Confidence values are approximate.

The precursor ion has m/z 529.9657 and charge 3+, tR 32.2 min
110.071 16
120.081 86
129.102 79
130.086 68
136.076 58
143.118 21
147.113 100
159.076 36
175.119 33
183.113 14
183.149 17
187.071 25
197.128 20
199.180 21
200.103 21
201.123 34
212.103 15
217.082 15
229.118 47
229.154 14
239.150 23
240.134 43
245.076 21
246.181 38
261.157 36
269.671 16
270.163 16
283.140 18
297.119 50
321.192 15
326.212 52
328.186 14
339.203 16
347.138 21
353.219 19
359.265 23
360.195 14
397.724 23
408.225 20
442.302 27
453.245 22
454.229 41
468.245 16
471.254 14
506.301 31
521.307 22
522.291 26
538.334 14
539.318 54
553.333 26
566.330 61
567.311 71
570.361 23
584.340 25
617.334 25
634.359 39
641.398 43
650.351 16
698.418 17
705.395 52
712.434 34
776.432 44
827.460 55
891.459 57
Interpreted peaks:
ion	m/z
y1	147.113
y2	246.181
y3	359.265
y4	506.301
y5	634.359
y6	705.395
y7	776.432
y8	891.459
b4	471.254
b5	584.340
y1-H2O	129.102
y1-NH3	130.086
y2-NH3	229.154
y4-CH4SO	442.302
y5-CH4SO	570.361
y5-NH3	617.334
y6-CH4SO	641.398
y7-CH4SO	712.434
y8-CH4SO	827.460
b2-H2O	239.150
b2-NH3	240.134
b2-H2O^2	120.081
b3-NH3	339.203
b4-H2O	453.245
b4-NH3	454.229
b5-H2O	566.330
b5-NH3	567.311
b7-H2O^2	397.724
int DA-CO	159.076
int DA	187.071
int AQ	200.103
int DL-CO	201.123
int DL	229.118
int VDL	328.186
int AQM[Oxidation]	347.138
int M[Oxidation]LV	360.195
Assignment: QKVDLLDAAQM[Oxidation]LVK, 99%
Modified residues: oxidation on M11 | Molecular formula: C69H122N18O22S | Theoretical neutral mass: 1586.8702 Da | Precursor error: +3.2 ppm | Intensity explained: 67% | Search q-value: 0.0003 | Stretches of unproven order: Q1-D4

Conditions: Protease: trypsin. For these measurements the instrument was Q Exactive and fragmentation was done by HCD.